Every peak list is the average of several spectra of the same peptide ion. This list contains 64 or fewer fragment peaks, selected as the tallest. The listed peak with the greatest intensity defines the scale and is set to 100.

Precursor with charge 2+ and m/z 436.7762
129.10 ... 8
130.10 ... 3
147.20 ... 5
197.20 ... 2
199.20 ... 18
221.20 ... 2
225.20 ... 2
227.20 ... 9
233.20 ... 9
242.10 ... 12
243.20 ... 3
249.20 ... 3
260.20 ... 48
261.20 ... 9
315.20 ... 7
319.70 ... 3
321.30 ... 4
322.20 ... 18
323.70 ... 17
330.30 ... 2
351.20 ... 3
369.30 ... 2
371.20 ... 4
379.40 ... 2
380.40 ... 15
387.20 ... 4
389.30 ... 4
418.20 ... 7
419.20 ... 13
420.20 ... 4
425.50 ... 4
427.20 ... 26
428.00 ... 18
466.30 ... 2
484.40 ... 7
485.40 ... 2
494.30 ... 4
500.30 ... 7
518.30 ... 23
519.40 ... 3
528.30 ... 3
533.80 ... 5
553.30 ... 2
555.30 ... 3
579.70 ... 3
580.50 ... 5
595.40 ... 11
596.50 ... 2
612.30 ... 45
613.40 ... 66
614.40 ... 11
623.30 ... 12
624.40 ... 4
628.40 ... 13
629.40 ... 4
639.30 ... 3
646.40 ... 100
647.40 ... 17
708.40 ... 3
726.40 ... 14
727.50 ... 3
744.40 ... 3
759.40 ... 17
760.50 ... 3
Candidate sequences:
  LLKEELK (almost certain)
Chemical formula: C40H73N9O12
From protein: Prostaglandin-H2 D-isomerase (Ptgds, P22057)
Order taken from the database: none
Assignments: 147.20: y1; 260.20: y2; 389.30: y3; 518.30: y4; 646.40: y5; 323.70: y5^2; 759.40: y6; 380.40: y6^2; 227.20: b2; 484.40: b4; 613.40: b5; 726.40: b6; 129.10: y1-H2O; 500.30: y4-H2O; 628.40: y5-H2O; 466.30: b4-H2O; 595.40: b5-H2O; 708.40: b6-H2O; 199.20: a2; 485.40: b4 13C; 519.40: y4 13C; 596.50: b5-H2O 13C; 614.40: b5 13C; 647.40: y5 13C; 727.50: b6 13C; 760.50: y6 13C

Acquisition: Taxonomy: Rattus norvegicus. Fragmentation = CID. Expect fragment mass errors of up to 0.5 m/z.